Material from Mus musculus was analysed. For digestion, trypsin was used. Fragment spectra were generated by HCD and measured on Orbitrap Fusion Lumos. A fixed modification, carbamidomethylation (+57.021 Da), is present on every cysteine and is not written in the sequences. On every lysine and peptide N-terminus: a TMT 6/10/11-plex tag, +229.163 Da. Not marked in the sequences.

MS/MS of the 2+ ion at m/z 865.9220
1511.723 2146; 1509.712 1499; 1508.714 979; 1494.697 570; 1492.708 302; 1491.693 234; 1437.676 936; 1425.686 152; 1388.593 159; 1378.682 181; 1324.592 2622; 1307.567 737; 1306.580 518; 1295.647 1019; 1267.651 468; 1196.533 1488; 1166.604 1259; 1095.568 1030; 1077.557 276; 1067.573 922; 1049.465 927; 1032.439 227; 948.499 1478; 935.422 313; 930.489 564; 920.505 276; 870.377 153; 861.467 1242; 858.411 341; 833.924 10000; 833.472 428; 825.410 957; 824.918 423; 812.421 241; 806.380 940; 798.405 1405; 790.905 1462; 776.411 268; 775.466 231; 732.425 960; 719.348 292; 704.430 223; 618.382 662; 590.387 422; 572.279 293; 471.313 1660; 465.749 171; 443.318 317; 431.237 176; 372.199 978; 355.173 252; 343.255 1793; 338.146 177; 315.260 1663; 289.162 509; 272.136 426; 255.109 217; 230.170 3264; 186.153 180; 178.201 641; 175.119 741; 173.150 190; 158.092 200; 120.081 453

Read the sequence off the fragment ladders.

Precursor m/z = 865.9220, charge = 2+, neutral mass = 1729.829 Da.

y series, C-terminal end first, starting from the mass of water plus a proton (19.018):
y1 175.119: +156.101 = R
y2 289.162: +114.043 = N
y ion 870.377: +581.215 = a gap, not read here
y ion 1388.593: +518.216 = a gap, not read here
Remaining mass between the last y ion and MH+: 342.24 = L/I with the terminal +229.16

b series from the N-terminal end, starting value H+ (1.007):
b1 343.255: +342.248 = L/I with the terminal +229.16
b2 471.313: +128.058 = Q
b3 618.382: +147.069 = F
b4 732.425: +114.043 = N
b5 861.467: +129.042 = E
b6 948.499: +87.032 = S
b7 1095.568: +147.069 = F
b8 1166.604: +71.036 = A
b9 1295.647: +129.043 = E
Subtract the last b ion from the whole peptide (MH+, less water): 417.18 = a gap, not read here

The complement of y 289.162 lies 147.04 from b 1295.647: M(+15.99)

For the matched peptide, IQFNESFAEM[+15.9949]NR, the calculated mass is 1729.830 Da. These steps cannot tell L from I.

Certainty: 99%
Fragment assignments: 120.081 = F immonium, 158.092 = y1-NH3, 175.119 = y1, 230.170 = tag ion, 272.136 = y2-NH3, 289.162 = y2, 315.260 = a1, 343.255 = b1, 372.199 = y3-CH4SO, 443.318 = a2, 471.313 = b2, 572.279 = y5-CH4SO, 590.387 = a3, 618.382 = b3, 704.430 = a4, 719.348 = y6-CH4SO, 732.425 = b4, 806.380 = y7-CH4SO, 833.472 = a5, 833.924 = precursor-CH4SO++, 861.467 = b5, 870.377 = y7, 920.505 = a6, 930.489 = b6-H2O, 935.422 = y8-CH4SO, 948.499 = b6, 1049.465 = y9-CH4SO, 1067.573 = a7, 1077.557 = b7-H2O, 1095.568 = b7, 1166.604 = b8, 1196.533 = y10-CH4SO, 1267.651 = a9, 1295.647 = b9, 1324.592 = y11-CH4SO, 1378.682 = b10-CH4SO, 1388.593 = y11